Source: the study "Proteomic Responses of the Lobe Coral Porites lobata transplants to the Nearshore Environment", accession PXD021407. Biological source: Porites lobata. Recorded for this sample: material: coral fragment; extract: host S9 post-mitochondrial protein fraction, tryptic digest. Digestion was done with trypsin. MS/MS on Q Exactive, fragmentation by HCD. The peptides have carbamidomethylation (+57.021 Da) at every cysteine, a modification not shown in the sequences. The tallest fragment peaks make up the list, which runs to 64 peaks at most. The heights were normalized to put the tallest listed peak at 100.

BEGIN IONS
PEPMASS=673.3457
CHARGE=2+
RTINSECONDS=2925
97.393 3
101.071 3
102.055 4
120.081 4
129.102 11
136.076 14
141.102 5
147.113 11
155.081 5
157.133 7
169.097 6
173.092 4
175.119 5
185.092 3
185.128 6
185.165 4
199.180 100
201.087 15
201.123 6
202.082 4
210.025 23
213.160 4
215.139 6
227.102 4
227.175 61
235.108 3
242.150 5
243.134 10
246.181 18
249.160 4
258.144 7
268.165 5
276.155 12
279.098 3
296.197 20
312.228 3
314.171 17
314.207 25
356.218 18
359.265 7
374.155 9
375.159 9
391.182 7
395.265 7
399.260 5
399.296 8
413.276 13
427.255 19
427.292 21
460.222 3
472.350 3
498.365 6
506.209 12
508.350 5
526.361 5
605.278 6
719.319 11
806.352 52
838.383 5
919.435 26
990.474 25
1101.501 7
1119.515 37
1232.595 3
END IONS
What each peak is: 147.113: y1 +K, 276.155: y2 +E, 391.182: y3 +D, 506.209: y4 +D, 605.278: y5 +V, 719.319: y6 +N, 806.352: y7 +S, 919.435: y8 +I, 460.222: y8(2+), 990.474: y9 +A, 1119.515: y10 +E, 1232.595: y11 +L, 227.175: b2 +LL, 356.218: b3 +E, 427.255: b4 +A, 129.102: y1-H2O, 258.144: y2-H2O, 374.155: y3-NH3, 1101.501: y10-H2O, 199.180: a2, 399.260: a4, 157.133: internal AI-CO, 173.092: internal EA-CO, 185.128: internal AI, 201.087: internal EA, 201.123: internal IS, 202.082: internal SN, 215.139: internal LE-CO, 243.134: internal LE, 314.171: internal LEA, 102.055: imm(E)
Top hit: LLEAISNVDDEK [0.99]
Modified residues: none; Theoretical neutral mass: 1344.6773 Da; Bonds covered: 11 of 11; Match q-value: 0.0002; Protein match: Uncharacterized protein (PLOB_00022016, A0ABN8NN96); Position in protein: 39-50; Protein's organism: Porites lobata; Measured neutral mass: 1344.677 Da; Order not shown by the fragments: none